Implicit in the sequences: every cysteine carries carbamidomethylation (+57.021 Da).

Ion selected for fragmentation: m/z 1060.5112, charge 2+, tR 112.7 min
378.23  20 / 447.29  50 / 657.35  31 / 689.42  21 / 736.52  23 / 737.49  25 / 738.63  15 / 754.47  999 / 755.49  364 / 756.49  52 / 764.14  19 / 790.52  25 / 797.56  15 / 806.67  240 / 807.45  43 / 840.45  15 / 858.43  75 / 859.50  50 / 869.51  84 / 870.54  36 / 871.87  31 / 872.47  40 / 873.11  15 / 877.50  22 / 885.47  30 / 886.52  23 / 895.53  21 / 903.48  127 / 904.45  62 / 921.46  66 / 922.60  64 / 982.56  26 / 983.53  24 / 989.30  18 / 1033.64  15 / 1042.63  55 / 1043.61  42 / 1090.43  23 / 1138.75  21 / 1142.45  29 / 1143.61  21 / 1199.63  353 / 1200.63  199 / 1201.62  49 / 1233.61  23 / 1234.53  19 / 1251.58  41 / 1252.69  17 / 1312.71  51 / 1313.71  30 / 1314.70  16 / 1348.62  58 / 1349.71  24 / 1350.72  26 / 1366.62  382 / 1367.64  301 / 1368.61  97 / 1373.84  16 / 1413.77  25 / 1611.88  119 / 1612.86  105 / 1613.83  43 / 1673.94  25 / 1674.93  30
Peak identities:
m/z 447.29: y4
m/z 657.35: y6
m/z 754.47: y7
m/z 869.51: y8
m/z 982.56: y9
m/z 1199.63: y11
m/z 1312.71: y12
m/z 1413.77: y13
m/z 1611.88: y15
m/z 806.67: y15^2
m/z 378.23: b3
m/z 921.46: b8
m/z 1251.58: b11
m/z 1366.62: b12
m/z 1673.94: b15
m/z 736.52: y7-18
m/z 737.49: y7-17
m/z 689.42: b6-18
m/z 790.52: b7-18
m/z 903.48: b8-18
m/z 1233.61: b11-18
m/z 1348.62: b12-18
m/z 738.63: y7-17 13C
m/z 755.49: y7 13C
m/z 870.54: y8 13C
m/z 1200.63: y11 13C
m/z 1234.53: b11-18 13C
m/z 1252.69: b11 13C
m/z 1313.71: y12 13C
m/z 1349.71: b12-18 13C
m/z 1367.64: b12 13C
m/z 1612.86: y15 13C
m/z 1674.93: b15 13C
Call: FETMPTTIGCLDPPLGNTR
Match confidence: 99%
Calculated monoisotopic mass: 2119.0078 Da
Mass error: +0.0 ppm
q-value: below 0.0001
Precursor neutral mass: 2119.008 Da
Residues the ladder does not order: F1-T3, P5-T6, G9-C10, P14-L15, G16-R19

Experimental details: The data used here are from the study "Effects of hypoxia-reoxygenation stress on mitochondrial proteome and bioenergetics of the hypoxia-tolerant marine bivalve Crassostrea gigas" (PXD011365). Sample source (organism): Magallana gigas. Protease for the digest: trypsin. The fragmentation method was CID. Fragments were measured at unit resolution, so match them within 0.5 m/z.